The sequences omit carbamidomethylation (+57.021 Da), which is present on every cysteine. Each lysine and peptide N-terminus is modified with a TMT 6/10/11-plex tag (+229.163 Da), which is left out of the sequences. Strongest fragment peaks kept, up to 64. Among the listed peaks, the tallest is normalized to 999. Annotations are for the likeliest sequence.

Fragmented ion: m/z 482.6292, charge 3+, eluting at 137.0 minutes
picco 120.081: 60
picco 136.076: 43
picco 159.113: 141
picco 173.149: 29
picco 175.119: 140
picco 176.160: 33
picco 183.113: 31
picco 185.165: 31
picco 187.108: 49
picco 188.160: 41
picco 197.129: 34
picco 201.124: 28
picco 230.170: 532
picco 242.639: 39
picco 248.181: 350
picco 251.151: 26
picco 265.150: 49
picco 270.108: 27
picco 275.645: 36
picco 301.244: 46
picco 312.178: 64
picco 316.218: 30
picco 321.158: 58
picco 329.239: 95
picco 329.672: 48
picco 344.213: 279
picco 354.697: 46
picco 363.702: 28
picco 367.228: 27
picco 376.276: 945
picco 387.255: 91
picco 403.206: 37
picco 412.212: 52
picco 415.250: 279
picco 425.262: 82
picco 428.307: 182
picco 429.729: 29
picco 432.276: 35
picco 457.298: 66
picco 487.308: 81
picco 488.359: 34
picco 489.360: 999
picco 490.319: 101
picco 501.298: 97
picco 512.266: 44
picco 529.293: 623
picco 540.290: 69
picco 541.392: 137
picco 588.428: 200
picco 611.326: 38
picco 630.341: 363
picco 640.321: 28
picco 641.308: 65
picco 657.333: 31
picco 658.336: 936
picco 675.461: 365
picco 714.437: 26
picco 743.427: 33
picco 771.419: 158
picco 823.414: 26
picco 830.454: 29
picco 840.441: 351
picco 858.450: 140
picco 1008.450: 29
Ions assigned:
y1 +K	376.276
y2 +L	489.360
y3 +V	588.428
y4 +S	675.461
b1 +N	344.213
b2 +A	415.250
b3 +N	529.293
b4 +E	658.336
b5 +L	771.419
b6 +S	858.450
b3-NH3	512.266
b4-H2O	640.321
b4-NH3	641.308
b6-H2O	840.441
a1	316.218
a2	387.255
a3	501.298
a4	630.341
a5	743.427
a6	830.454
int SV-CO	159.113
int LS-H2O	183.113
int SV	187.108
int LS	201.124
cleaved tag	230.170
Call: NANELSVLK
Confidence: 0.99
Elemental formula: C58[13C]8H114N14[15N]2O19 | Precursor error: +0.2 ppm | Cleavages seen: 8 of 8 | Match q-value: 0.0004 | Species: Homo sapiens | Order not fixed by the main ion series: none

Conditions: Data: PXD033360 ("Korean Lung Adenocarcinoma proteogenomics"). The analysed material came from Homo sapiens. Recorded for this sample: material: lung tissue; clinical group: never-smoker lung adenocarcinoma without EGFR or ALK alteration; extract: tryptic peptides, high-pH reversed-phase fraction, global proteome; fraction: 22. Digest: trypsin. Run on Q Exactive, fragmented with HCD.